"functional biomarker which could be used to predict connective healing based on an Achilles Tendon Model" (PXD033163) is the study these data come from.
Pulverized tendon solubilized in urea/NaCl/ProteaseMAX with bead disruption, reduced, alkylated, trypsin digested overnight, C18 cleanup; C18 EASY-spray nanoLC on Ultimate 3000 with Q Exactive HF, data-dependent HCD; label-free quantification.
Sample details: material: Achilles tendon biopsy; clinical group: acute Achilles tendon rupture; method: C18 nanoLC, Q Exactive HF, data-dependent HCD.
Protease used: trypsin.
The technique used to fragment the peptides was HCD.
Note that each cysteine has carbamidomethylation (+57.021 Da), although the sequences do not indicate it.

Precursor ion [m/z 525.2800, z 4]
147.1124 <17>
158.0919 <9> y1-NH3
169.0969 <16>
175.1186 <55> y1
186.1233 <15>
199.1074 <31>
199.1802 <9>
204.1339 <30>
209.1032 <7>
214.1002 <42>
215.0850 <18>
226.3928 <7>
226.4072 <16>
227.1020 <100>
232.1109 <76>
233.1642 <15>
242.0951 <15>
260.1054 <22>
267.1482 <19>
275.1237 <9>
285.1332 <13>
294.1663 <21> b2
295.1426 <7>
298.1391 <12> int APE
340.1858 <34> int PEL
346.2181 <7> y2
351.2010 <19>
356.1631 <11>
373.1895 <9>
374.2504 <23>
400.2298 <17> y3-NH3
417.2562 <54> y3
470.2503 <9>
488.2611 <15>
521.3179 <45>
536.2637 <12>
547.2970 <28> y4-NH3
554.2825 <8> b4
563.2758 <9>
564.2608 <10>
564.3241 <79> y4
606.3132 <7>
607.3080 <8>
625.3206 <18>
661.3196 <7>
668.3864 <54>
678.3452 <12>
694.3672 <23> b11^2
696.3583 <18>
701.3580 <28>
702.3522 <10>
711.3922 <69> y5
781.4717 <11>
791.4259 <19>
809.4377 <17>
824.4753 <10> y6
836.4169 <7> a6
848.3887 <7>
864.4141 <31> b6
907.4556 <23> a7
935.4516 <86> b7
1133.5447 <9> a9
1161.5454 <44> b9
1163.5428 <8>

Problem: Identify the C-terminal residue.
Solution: Arginine, R.

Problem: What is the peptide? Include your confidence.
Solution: RHPYFYAPELLFFAK[Carbamyl]R, probability 0.90

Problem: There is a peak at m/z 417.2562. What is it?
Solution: The signal at m/z 417.2562 is annotated y3: the last 3 residues (AKR), charge 1+.

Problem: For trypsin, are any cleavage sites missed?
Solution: n = 1; after R1.

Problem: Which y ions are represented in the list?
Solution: y1, y2, y3, y4, y5 and y6.